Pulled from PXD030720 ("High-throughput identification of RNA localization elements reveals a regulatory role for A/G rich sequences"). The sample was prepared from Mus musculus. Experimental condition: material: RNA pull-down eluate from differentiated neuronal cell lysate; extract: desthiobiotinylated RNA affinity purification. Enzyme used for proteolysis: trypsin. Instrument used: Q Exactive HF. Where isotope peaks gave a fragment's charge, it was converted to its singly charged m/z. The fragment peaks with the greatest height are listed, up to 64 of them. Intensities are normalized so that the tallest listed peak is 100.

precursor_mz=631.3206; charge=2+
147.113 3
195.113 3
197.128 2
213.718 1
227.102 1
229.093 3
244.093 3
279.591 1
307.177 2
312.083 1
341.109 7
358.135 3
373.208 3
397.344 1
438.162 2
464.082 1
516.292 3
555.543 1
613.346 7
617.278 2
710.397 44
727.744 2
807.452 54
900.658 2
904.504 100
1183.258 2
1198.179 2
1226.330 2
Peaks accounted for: 516.292 y4, 613.346 y5, 710.397 y6, 807.452 y7, 904.504 y8, 229.093 b3, 358.135 b4, 341.109 b4-17, 438.162 b5-17, 195.113 PP internal, 227.102 EP internal, 244.093 NE internal
Peptide matches:
#1 GGNEPPPPPPFR	secure
Formula: C58H84N16O16; Calculated monoisotopic mass: 1260.6251 Da; Error: +1.2 ppm; Bond coverage: 6 of 11; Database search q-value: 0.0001; Protein: Serine/threonine-protein phosphatase 1 regulatory subunit 10 (Ppp1r10, Q80W00); Taxon: Mus musculus